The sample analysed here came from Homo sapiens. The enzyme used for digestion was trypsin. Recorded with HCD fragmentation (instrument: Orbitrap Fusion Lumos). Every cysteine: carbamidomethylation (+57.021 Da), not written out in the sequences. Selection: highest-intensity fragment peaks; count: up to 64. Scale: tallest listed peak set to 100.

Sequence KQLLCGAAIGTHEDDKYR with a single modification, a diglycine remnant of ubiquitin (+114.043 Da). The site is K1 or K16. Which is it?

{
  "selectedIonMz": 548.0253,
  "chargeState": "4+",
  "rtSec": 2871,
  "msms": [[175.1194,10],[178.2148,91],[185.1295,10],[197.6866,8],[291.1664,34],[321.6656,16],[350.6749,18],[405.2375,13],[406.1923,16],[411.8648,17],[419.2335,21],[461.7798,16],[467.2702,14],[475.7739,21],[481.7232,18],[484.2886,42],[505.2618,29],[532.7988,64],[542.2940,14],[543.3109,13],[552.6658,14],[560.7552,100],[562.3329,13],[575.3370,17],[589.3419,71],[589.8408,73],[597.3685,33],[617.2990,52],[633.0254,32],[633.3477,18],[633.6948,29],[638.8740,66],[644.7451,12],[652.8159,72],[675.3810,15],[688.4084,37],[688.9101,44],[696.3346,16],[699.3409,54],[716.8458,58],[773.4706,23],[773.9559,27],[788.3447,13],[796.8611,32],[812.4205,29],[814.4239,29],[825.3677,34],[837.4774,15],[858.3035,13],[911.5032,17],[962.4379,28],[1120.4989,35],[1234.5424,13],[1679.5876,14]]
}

The position is K1, as in K[GG]QLLCGAAIGTHEDDKYR. A fit to y9++ at 560.7552, y11++ at 652.8159 and y13++ at 716.8458 is obtained with K1 and not with K16.

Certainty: firm
What each peak is: 175.1194 -> y1, 696.3346 -> y5, 825.3677 -> y6, 962.4379 -> y7, 481.7232 -> y7++, 1120.4989 -> y9, 560.7552 -> y9++, 617.2990 -> y10++, 411.8648 -> y10+++, 652.8159 -> y11++, 716.8458 -> y13++, 796.8611 -> y14++, 484.2886 -> b3, 597.3685 -> b4, 814.4239 -> b6, 788.3447 -> y14-NH3++